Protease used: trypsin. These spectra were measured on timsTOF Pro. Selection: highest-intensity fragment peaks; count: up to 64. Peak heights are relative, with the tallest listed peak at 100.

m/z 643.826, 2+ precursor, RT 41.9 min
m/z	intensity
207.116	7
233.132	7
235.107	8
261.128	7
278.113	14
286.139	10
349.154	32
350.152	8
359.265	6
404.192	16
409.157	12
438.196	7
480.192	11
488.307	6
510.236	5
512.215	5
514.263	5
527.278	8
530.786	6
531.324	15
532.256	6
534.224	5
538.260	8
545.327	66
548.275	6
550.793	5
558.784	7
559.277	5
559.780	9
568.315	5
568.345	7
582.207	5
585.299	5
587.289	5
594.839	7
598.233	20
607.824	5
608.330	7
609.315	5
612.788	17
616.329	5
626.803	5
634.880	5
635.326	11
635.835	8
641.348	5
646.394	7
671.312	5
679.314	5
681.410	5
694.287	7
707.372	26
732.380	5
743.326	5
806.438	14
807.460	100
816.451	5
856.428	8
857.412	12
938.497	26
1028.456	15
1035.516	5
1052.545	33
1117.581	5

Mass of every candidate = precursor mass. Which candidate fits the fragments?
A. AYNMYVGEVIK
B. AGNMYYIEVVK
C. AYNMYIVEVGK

A (AYNMYVGEVIK).

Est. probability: 0.99
Peak labels: 207.116 (a2); 235.107 (b2); 278.113 (int(YN)); 286.139 (int(VGE)); 349.154 (b3); 359.265 (y3); 409.157 (int(YNM)); 480.192 (b4); 488.307 (y4); 545.327 (y5); 807.460 (y7); 938.497 (y8); 1035.516 (y9-NH3); 1052.545 (y9)